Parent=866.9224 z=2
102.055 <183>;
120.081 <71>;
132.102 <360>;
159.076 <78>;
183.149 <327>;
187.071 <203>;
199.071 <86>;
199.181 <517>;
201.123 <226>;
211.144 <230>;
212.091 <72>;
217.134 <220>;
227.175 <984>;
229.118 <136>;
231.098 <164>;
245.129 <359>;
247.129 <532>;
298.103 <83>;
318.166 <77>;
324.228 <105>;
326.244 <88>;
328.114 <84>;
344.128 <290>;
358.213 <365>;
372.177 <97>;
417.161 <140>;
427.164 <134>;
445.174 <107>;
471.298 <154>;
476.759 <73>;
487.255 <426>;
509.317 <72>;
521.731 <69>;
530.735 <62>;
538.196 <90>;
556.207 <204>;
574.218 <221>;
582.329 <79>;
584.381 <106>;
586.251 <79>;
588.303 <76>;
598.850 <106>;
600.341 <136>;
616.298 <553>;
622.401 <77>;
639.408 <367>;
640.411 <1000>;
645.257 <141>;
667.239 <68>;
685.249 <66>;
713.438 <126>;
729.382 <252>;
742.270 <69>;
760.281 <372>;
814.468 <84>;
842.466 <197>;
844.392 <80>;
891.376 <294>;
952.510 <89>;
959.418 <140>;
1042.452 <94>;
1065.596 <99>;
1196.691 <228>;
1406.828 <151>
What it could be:
- LLPFLEEPMDTEADL (confidence 0.99)
Molecular formula: C78H121N15O27S
Calculated monoisotopic mass: 1731.8277 Da
Share of listed intensity explained: 48%
Bond coverage: 8 of 14
Observed mass: 1731.830 Da
Fragment matches:
| m/z | ion |
|---|---|
| 227.175 | b2 |
| 616.298 | PFLEE internal |
| 247.129 | y2 |
| 199.181 | a2 |
| 487.255 | PFLE internal |
| 358.213 | LPF internal |
| 132.102 | y1 |
| 891.376 | y8 |
| 344.128 | PMD internal |
| 574.218 | PMDTE internal |
| 842.466 | b7 |
| 102.055 | immonium E |
| 471.298 | b4 |
| 645.257 | PMDTEA internal |
| 417.161 | DTEA internal |
| 229.118 | y2-H2O |
| 445.174 | PMDT internal |
| 584.381 | b5 |
| 324.228 | b3 |
| 372.177 | LEE internal |
| 814.468 | a7 |
| 318.166 | y3 |
| 120.081 | immonium F |

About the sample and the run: Taxonomy: Homo sapiens. Experimental condition: material: prefrontal cortex, sarkosyl-insoluble filament extract; clinical group: FTLD-TDP type C; extract: sarkosyl-insoluble, chymotrypsin digest; fraction: 3. Enzyme: chymotrypsin. Data were collected with HCD fragmentation on Q Exactive Plus.